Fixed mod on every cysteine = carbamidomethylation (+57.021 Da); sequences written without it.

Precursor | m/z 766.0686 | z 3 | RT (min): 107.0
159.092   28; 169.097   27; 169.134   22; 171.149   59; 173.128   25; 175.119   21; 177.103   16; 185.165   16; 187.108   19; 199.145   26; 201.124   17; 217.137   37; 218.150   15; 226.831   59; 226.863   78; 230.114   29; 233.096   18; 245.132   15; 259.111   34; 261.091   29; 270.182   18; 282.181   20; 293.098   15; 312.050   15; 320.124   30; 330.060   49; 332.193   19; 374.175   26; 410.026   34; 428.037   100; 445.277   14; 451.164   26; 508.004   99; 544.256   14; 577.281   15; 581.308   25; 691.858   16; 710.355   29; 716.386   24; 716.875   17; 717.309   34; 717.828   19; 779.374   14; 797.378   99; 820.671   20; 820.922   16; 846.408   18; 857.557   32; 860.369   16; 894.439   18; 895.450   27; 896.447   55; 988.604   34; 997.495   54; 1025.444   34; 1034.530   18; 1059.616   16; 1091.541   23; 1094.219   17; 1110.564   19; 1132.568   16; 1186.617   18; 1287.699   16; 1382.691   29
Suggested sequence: MELVLKDAQSALTVSETTFGR
Match probability: 0.90
Mass error: +2.6 ppm
Protein's organism: Escherichia coli
Neutral mass: 2295.184 Da
Matched peaks: 175.119 = y(1), 233.096 = a(2), 261.091 = b(2), 374.175 = b(3), 581.308 = y(5), 710.355 = y(6), 779.374 = y(7)-H2O, 797.378 = y(7), 896.447 = y(8), 997.495 = y(9), 1186.617 = b(11)

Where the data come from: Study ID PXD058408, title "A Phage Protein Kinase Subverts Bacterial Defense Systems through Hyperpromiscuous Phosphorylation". The origin of the sample is Escherichia coli. Conditions of this sample: material: cells. Digestion protease: trypsin. Precursors were fragmented using HCD.